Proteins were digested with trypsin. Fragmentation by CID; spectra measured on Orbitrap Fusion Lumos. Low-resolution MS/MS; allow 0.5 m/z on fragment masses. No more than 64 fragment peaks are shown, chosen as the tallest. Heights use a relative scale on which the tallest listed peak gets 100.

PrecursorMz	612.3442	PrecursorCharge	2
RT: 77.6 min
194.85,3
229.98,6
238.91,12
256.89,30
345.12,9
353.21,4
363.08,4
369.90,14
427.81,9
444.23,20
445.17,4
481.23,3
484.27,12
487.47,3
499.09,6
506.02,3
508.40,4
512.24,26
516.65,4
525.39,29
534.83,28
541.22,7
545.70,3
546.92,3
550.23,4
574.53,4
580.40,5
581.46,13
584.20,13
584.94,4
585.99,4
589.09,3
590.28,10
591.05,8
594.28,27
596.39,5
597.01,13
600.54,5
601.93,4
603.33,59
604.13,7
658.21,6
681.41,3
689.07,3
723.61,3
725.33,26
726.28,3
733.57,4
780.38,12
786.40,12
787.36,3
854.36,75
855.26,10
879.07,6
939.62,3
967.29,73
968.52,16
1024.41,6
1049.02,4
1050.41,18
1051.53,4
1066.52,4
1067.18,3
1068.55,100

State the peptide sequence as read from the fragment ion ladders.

Precursor record: m/z 612.3442 | charge 2+ | neutral mass 1222.674 Da.

For the y series, read from the C-terminus and start from water plus a proton (19.018):
y2 256.89: +237.87 = maybe H + T; order not shown
y3 369.90: +113.01 = L/I
y4 499.09: +129.19 = E
y? 780.38: +281.29 = a stretch that the mass alone does not identify
What is left from the last y ion to MH+: 443.30 = maybe D + V, or L/I + T, after taking off the terminal +229.16; order not shown

From a start of one proton (1.007), the b ions read from the N-terminal end:
b1 345.12: +344.11 = D with the terminal +229.16
b2 444.23: +99.11 = V
b3 541.22: +96.99 = P
b5 725.33: +184.11 = maybe A + L/I, or P + S; order not shown
b6 854.36: +129.03 = E
b7 967.29: +112.93 = L/I
b8 1068.55: +101.26 = T
Spacing between the final b ion and MH+ minus water: 137.12 = H

Together the steps give [+229.1629]-DVP[184.11 Da]ELTH, with each open stretch written as its mass. Read L as L or I.

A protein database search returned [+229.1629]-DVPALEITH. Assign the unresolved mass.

The gap of 184.11 is AL, calculated 184.121.
Calculated mass 1222.676 Da; observed 1222.674 Da.

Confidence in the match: secure, 99%
Peak assignments: y2 at 256.89 | y3 at 369.90 | y4 at 499.09 | y7 at 780.38 | b1 at 345.12 | b2 at 444.23 | b3 at 541.22 | b5 at 725.33 | b6 at 854.36 | b7 at 967.29 | b8 at 1068.55 | y2-H2O at 238.91 | y4-H2O at 481.23 | b8-H2O at 1050.41 | a4 at 584.20 | b4-H2O or y5-H2O at 594.28 | precursor-H2O^2+ at 603.33 | b2 M+1 at 445.17 | b5 M+1 at 726.28 | b6 M+1 at 855.26 | b8-H2O M+1 at 1051.53